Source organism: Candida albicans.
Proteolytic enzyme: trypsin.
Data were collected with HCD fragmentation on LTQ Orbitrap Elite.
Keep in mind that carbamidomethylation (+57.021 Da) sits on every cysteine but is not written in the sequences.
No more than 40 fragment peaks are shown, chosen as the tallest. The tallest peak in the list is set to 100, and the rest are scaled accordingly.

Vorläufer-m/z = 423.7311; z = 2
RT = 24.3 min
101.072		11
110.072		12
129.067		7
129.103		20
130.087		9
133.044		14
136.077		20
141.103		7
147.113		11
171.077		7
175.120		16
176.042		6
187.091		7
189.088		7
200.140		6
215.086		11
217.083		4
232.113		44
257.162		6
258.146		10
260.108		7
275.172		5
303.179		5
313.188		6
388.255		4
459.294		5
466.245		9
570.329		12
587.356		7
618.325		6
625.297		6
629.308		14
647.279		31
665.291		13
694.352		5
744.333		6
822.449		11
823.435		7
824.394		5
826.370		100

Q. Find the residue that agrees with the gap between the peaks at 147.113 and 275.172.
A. A residue mass of 128.059, that of glutamine (Q), matches the observed gap of 128.059.

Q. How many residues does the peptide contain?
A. It has 7 residues.

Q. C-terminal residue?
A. It is lysine (K).

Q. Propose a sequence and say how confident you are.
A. CVQALQK
Estimated confidence: firm

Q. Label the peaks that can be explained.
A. 101.072 [immonium Q], 129.103 [y1-H2O+], 130.087 [y1-NH3+], 133.044 [a1+], 147.113 [y1+], 232.113 [a2+], 257.162 [y2-H2O+], 258.146 [y2-NH3+], 260.108 [b2+], 275.172 [y2+], 313.188 [QAL internal], 388.255 [y3+], 459.294 [y4+], 570.329 [y5-NH3+], 587.356 [y5+]

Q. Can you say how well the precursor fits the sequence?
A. Calc. m/z 423.7287, error +5.6 ppm.